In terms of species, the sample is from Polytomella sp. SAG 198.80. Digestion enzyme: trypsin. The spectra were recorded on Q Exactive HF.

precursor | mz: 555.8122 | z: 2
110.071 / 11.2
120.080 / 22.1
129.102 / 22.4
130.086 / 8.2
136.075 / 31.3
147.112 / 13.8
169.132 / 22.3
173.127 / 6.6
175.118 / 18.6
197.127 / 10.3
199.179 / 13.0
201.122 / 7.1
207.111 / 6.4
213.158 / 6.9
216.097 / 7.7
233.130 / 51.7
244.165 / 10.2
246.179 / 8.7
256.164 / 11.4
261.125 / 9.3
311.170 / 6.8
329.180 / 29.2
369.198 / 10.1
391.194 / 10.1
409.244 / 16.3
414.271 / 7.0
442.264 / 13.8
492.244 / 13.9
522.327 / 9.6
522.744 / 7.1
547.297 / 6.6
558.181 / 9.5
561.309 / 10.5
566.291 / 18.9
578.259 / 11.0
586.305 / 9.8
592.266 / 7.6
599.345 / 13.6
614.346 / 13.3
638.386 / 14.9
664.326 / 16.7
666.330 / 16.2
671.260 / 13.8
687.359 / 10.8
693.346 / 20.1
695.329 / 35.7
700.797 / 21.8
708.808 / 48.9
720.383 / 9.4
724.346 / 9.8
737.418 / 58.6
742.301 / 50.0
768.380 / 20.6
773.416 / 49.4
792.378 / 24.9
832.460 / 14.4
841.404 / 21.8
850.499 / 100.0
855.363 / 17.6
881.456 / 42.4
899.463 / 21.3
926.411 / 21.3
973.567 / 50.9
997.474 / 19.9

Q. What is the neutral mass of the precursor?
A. 1109.610 Da, the result of (m/z minus 1.00728) times 2.

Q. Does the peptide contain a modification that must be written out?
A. Yes, oxidation on M1.

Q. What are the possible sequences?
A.
- M[+15.9949]ILTNLYVK (0.99)

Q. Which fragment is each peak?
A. {"850.499": "y7", "737.418": "y6", "233.130": "a2", "136.075": "Imm-Y", "329.180": "LTN internal", "129.102": "y1-H2O", "409.244": "y3", "638.386": "b6-CH4SO", "492.244": "TNLY internal", "442.264": "ILTN internal", "147.112": "y1", "197.127": "b2-CH4SO", "391.194": "NLY internal", "522.327": "y4", "720.383": "y6-NH3", "261.125": "b2", "246.179": "y2", "130.086": "y1-NH3", "311.170": "LTN-H2O internal", "547.297": "precursor-NH3++"}

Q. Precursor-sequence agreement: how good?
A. With a calculated m/z of 555.8150, the error comes to -5.1 ppm.